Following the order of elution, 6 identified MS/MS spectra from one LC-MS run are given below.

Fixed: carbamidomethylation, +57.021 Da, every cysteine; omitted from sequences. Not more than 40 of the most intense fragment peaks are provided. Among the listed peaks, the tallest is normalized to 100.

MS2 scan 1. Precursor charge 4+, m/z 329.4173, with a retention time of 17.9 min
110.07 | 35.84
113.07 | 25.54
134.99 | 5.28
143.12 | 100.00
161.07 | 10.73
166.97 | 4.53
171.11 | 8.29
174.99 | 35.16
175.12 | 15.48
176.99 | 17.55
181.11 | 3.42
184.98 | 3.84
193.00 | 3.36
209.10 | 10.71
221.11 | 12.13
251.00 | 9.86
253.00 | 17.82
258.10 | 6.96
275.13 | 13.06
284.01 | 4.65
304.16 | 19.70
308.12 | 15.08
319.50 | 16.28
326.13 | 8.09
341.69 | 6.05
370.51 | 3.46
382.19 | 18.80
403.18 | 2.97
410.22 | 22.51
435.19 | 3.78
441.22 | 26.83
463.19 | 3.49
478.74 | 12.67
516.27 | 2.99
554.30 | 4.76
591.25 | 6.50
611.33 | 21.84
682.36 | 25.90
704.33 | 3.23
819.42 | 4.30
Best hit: GIGMHHAGLHER
Confidence in the match: almost certain, 99%
Identified fragments: immonium H = 110.07; a2+ = 143.12; b2+ = 171.11; y1+ = 175.12; int. HA-CO = 181.11; int. HA = 209.10; y3++ = 221.11; int. HH = 275.13; y2+ = 304.16; y8+++ = 319.50; int. GMH = 326.13; y6++ = 341.69; y10+++ = 382.19; int. HHAG = 403.18; y7++ = 410.22; y3+ = 441.22; int. GMHH = 463.19; y8++ = 478.74; y4+ = 554.30; y5+ = 611.33; y6+ = 682.36; b7+ = 704.33; y7+ = 819.42

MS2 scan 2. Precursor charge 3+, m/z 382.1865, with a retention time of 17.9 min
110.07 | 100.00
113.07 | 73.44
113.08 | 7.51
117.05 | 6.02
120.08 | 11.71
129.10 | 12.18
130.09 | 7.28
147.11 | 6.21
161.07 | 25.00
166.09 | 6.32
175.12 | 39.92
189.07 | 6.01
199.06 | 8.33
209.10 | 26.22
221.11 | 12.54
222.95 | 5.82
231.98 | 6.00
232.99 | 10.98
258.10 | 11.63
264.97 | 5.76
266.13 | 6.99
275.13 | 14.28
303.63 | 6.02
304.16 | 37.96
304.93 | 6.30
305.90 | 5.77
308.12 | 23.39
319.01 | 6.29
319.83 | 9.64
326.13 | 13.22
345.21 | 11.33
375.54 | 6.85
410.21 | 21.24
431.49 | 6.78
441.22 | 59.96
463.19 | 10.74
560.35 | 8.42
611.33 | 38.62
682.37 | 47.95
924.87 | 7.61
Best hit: GMHHAGLHER
Confidence in the match: almost certain, 99%
Identified fragments: immonium H = 110.07; a2+ = 161.07; y1+ = 175.12; b2+ = 189.07; int. HA = 209.10; y3++ = 221.11; int. HAG = 266.13; int. HH = 275.13; y2+ = 304.16; b3-H2O+ = 308.12; b3+ = 326.13; y7++ = 410.21; y3+ = 441.22; b4+ = 463.19; y5+ = 611.33; y6+ = 682.37

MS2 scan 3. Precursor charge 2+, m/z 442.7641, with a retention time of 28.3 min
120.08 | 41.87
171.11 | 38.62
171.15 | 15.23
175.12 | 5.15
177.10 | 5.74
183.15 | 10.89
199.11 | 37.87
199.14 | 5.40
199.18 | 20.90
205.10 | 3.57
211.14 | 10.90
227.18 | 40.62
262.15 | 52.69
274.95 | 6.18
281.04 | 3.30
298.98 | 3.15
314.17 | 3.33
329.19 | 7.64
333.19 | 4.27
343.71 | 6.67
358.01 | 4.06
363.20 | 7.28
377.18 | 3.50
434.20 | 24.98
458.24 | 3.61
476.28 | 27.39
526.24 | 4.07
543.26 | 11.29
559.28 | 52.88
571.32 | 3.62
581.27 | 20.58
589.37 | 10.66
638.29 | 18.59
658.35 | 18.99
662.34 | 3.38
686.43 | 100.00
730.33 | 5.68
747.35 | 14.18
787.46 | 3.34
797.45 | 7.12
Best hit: PTPLLTSR
Confidence in the match: almost certain, 99%
Identified fragments: a2+ = 171.11; y1+ = 175.12; int. PL-CO = 183.15; b2+ = 199.11; int. LL-CO = 199.18; int. PL = 211.14; int. LL = 227.18; y2+ = 262.15; y6++ = 343.71; y3+ = 363.20; y4+ = 476.28; y5+ = 589.37; y6+ = 686.43; y7+ = 787.46

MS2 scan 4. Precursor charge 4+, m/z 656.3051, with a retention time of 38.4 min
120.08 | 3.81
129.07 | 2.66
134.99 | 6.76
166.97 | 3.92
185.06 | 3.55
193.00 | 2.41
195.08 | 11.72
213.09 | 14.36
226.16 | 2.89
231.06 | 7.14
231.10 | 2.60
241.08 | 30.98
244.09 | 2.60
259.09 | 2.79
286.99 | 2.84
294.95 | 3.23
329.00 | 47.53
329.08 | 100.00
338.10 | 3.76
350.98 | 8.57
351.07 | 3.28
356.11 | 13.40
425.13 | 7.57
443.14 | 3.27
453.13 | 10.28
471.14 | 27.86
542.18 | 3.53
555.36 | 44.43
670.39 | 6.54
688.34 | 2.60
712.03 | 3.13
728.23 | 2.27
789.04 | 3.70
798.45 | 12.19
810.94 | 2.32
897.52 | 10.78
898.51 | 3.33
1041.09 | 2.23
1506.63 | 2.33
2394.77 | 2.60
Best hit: EEDDADEEAPKPDHFVQDPAVLR
Confidence in the match: highly likely, 90%
Identified fragments: immonium F = 120.08; a2+ = 231.10; b2-H2O+ = 241.08; b2+ = 259.09; b3-H2O+ = 356.11; b4-H2O+ = 471.14; b5-H2O+ = 542.18; y5+ = 555.36; y6+ = 670.39; y18+++ = 688.34; y19+++ = 712.03; y7+ = 798.45; y8+ = 897.52

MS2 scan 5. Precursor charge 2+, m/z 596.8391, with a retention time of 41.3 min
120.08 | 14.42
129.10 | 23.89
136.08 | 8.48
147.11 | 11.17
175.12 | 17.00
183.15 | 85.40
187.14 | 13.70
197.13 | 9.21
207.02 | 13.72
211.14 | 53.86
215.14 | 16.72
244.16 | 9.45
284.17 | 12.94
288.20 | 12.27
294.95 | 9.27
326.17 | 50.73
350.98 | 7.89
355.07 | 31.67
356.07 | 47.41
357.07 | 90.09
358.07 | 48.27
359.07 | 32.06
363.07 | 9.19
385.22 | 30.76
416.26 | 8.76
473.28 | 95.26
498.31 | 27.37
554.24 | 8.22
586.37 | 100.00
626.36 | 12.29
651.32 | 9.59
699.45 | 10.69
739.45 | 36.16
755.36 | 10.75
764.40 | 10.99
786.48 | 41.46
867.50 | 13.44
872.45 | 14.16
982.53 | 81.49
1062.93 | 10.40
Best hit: PLDQLQITHK
Confidence in the match: almost certain, 99%
Identified fragments: y1-H2O+ = 129.10; y1+ = 147.11; a2+ = 183.15; b2+ = 211.14; y2+ = 284.17; b3+ = 326.17; y3+ = 385.22; y4+ = 498.31; y5+ = 626.36; y6+ = 739.45; y7+ = 867.50; y8+ = 982.53

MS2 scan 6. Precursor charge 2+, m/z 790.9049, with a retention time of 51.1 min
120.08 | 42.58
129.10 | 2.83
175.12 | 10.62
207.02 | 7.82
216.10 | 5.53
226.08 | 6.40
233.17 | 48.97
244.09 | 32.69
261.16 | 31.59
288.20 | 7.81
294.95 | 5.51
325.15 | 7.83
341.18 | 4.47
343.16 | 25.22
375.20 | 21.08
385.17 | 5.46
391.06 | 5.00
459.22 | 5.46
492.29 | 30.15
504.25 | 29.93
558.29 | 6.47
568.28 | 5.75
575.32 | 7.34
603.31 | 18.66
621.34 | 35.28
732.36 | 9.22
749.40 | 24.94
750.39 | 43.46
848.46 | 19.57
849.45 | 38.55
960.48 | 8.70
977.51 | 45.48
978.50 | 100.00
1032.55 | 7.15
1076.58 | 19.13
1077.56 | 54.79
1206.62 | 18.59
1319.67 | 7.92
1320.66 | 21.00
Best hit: FLNEVEVQ[+0.9840]EGFLR
Confidence in the match: almost certain, 99%
Identified fragments: immonium F = 120.08; y1+ = 175.12; int. NE-CO = 216.10; int. NE-H2O = 226.08; a2+ = 233.17; int. NE = 244.09; b2+ = 261.16; y2+ = 288.20; int. NEV-H2O = 325.15; int. NEV = 343.16; b3+ = 375.20; y4+ = 492.29; b4+ = 504.25; a5+ = 575.32; b5+ = 603.31; y5+ = 621.34; b6+ = 732.36; y6+ = 750.39; y7+ = 849.45; b8+ = 960.48; y8+ = 978.50; y9+ = 1077.56; y10+ = 1206.62; y11+ = 1320.66

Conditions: Sample from Homo sapiens. Peptide fragmentation: HCD.